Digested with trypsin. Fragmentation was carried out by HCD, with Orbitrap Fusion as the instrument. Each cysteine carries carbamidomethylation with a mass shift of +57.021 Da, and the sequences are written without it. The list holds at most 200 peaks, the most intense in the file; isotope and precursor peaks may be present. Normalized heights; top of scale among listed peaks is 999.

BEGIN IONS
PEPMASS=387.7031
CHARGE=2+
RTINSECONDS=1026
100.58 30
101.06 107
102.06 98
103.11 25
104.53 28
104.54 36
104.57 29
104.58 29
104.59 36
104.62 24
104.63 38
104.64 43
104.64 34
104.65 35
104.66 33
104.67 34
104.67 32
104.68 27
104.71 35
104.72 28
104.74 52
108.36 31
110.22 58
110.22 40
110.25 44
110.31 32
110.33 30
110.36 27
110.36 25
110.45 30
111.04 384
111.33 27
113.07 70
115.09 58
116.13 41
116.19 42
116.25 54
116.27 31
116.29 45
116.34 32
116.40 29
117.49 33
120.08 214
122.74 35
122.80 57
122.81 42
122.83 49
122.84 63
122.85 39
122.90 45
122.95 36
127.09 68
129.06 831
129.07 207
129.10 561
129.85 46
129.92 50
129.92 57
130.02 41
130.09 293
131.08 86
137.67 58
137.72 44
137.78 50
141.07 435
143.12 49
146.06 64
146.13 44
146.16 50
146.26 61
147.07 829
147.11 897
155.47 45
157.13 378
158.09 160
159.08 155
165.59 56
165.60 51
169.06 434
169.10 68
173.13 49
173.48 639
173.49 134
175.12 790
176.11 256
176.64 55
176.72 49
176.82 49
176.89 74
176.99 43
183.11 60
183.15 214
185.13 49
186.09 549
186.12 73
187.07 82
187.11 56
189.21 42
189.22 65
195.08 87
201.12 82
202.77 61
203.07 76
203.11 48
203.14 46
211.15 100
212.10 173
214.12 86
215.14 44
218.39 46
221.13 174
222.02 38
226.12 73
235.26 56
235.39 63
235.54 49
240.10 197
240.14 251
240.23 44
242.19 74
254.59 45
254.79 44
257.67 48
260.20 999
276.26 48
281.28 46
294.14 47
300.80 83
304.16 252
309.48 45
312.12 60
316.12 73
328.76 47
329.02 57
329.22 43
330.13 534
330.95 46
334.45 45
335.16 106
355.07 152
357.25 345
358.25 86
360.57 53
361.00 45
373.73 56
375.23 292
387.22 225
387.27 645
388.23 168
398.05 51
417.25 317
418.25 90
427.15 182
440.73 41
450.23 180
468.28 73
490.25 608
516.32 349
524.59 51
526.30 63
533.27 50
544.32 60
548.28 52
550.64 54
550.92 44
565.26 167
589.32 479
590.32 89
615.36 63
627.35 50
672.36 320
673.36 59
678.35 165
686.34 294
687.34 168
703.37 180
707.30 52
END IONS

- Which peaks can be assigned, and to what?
  147.11 → y_1
260.20 → y_2
375.23 → y_3
490.25 → y_4
589.32 → y_5
703.37 → y_6
186.09 → b_2
129.10 → y_1-H2O
130.09 → y_1-NH3
242.19 → y_2-H2O
686.34 → y_6-NH3
169.06 → b_2-NH3
158.09 → a_2
330.13 → internal VDD
590.32 → y_5 M+1
687.34 → y_6-NH3 M+1

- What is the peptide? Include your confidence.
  {"ANVDDLK": 0.99}

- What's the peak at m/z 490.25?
  You are looking at y_4 at m/z 490.25, which corresponds to the last 4 residues (DDLK), charge 1+.

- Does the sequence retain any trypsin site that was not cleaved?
  None.

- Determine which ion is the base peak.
  At m/z 260.20 the ion is y_2, which denotes the last 2 residues (LK), charge 1+.